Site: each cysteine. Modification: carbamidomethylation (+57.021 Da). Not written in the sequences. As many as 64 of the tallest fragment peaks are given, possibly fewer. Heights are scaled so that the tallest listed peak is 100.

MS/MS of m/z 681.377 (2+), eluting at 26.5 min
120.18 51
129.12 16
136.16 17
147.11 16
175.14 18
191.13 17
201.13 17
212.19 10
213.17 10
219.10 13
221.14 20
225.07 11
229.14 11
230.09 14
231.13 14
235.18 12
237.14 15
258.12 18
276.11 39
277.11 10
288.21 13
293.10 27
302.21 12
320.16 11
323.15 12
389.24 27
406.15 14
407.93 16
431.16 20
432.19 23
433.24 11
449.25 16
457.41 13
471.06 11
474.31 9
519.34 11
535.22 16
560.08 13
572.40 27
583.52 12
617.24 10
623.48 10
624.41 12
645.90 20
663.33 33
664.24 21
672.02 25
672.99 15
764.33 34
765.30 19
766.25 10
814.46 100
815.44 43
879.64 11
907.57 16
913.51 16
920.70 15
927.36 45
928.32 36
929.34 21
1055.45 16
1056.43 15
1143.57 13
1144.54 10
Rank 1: AFTEVPKDVTVR
Confidence: very strong, 99%
Monoisotopic mass: 1360.7351 Da
Bond coverage: 7 of 11
Taxon: Homo sapiens
Neutral mass: 1360.739 Da
Termini: one end was not made by the enzyme
Residues whose order the peaks leave open: P6-D8, V9-V11
Peak labels:
mz,ion
814.46,y7
120.18,imm(F)
815.44,y7 iso1
572.40,y10(2+) or y5-NH3
431.16,b4-H2O
645.90,y11(2+)
175.14,y1
201.13,b2-H2O
191.13,a2
407.93,y7(2+)
449.25,b4
913.51,y8
457.41,y8(2+) or y4-NH3
1143.57,y10
219.10,b2
302.21,b3-H2O
320.16,b3
1144.54,y10 iso1
474.31,y4

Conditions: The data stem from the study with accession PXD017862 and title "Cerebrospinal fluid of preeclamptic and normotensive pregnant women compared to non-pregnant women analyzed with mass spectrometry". The origin of the sample is Homo sapiens. Experimental condition: material: cerebrospinal fluid. enzyme=trypsin. Spectra from Orbitrap Fusion Lumos, fragmentation method HCD. Fragment masses are of low resolution, good to about 0.5 m/z.